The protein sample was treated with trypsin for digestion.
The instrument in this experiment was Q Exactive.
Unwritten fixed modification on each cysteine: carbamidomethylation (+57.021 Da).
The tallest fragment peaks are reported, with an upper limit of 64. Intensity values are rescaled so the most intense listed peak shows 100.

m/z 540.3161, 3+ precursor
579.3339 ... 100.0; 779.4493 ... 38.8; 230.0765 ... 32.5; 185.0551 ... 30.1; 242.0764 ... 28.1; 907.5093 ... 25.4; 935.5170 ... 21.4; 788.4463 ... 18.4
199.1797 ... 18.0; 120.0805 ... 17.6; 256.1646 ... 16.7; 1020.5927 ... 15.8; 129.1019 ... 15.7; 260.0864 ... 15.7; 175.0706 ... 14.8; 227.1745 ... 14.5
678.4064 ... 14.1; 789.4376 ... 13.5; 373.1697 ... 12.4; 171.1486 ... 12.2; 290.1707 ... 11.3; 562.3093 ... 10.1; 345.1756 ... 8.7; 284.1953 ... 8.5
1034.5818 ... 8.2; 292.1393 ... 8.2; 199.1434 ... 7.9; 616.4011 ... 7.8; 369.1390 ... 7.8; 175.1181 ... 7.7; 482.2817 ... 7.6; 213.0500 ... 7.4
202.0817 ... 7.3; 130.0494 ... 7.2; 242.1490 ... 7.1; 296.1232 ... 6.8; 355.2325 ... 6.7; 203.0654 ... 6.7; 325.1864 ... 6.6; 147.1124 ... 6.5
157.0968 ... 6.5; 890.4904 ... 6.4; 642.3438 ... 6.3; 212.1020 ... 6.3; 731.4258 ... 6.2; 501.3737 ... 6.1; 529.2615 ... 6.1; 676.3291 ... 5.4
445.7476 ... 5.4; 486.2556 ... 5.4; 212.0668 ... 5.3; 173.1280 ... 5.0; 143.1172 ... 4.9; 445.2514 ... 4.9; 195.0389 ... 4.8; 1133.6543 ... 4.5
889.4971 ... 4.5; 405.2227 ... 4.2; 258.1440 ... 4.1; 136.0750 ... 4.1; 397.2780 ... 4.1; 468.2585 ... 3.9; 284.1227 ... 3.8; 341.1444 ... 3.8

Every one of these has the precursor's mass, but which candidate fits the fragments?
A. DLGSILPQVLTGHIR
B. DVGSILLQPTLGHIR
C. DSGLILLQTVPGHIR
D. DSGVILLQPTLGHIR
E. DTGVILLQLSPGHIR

C, which is DSGLILLQTVPGHIR. Matching the b and y ions to the spectrum gives 5 for A, 2 for B, 12 for C, 4 for D and 9 for E.

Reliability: 99%
Ions assigned:
y5	579.3339
y7	779.4493
b2-H2O	185.0551
b3-H2O	242.0764
y8	907.5093
int LI-CO	199.1797
y9	1020.5927
b3	260.0864
a2	175.0706
int LI	227.1745
y6	678.4064
b4	373.1697
y5^2	290.1707
y5-NH3	562.3093
a4	345.1756
int GLI	284.1953
int PGH	292.1393
y1	175.1181
y4	482.2817
int LQ	242.1490
int LLQ	355.2325
b2	203.0654
y8-NH3^2	445.7476
b5	486.2556
y8-H2O^2	445.2514
y8-H2O	889.4971
int PGHI	405.2227
int SGL	258.1440
int GLIL	397.2780